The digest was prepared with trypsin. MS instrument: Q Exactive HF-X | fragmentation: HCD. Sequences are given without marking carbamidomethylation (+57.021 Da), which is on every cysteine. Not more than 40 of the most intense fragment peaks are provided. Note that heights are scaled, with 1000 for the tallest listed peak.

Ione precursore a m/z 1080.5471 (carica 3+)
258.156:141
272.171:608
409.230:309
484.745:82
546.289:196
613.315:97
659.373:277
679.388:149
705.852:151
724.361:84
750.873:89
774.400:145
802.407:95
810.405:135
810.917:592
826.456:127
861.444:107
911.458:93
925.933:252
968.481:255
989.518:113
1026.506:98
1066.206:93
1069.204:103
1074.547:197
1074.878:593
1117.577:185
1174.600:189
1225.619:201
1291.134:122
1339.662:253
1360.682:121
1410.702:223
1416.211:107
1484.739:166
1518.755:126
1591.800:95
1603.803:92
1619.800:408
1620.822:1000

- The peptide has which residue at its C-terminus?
  It is arginine (R).

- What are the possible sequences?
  {"RTPPAGVFYQGWSATPIANGSLGHDIHHPR": 0.99}

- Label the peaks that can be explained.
  b2 at 258.16 | y2 at 272.17 | y3 at 409.23 | y8(2+) at 484.75 | y4 at 546.29 | y11(2+) at 613.32 | y5 at 659.37 | b7 at 679.39 | y13(2+) at 705.85 | b13(2+) at 724.36 | b14-H2O(2+) at 750.87 | y6 at 774.40 | y15-NH3(2+) at 802.41 | b15(2+) at 810.41 | y15(2+) at 810.92 | b8 at 826.46 | y16(2+) at 861.44 | y7 at 911.46 | y8 at 968.48 | b9 at 989.52 | precursor-H2O(3+) at 1074.55 | precursor-NH3(3+) at 1074.88 | b10 at 1117.58 | b11 at 1174.60 | y11 at 1225.62 | b25(2+) at 1291.13 | y12 at 1339.66 | b12 at 1360.68 | y13 at 1410.70 | b27(2+) at 1416.21 | b28(2+) at 1484.74 | b14 at 1518.76 | a15 at 1591.80 | y15-NH3 at 1603.80 | b15 at 1619.80 | y15 at 1620.82

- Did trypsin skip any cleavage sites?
  1, on the C-terminal side of R1.